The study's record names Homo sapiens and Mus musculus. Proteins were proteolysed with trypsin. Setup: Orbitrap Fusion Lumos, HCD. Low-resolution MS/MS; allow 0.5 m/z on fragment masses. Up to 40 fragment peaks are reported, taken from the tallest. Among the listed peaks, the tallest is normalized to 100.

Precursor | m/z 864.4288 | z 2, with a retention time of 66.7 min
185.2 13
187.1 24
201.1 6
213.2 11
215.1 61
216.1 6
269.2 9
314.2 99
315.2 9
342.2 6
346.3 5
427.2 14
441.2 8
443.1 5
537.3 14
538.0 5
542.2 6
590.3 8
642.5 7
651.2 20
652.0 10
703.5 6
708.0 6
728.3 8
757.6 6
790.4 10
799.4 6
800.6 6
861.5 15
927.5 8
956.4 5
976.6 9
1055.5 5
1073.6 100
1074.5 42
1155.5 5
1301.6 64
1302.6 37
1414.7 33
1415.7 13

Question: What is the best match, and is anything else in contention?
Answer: DVVIC(+125.05)PDASLEDAKK
Estimated probability: 99%

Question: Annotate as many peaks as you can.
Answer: y3 at 346.3 | y5 at 590.3 | y6 at 703.5 | y7 at 790.4 | y8 at 861.5 | y9 at 976.6 | y10 at 1073.6 | y10++ at 537.3 | y11 at 1301.6 | y11++ at 651.2 | y12 at 1414.7 | y12++ at 708.0 | y13++ at 757.6 | b2 at 215.1 | b3 at 314.2 | b4 at 427.2 | y4-H2O at 443.1 | y10-H2O at 1055.5 | y11-H2O++ at 642.5 | a2 at 187.1 | y10 13C at 1074.5 | y11 13C at 1302.6 | y12 13C at 1415.7

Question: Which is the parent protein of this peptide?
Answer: Parkinson disease protein 7 (PARK7, Q99497, Homo sapiens), residues 49 to 63.

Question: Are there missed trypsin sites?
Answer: No cut occurred after K14, so the count is 1.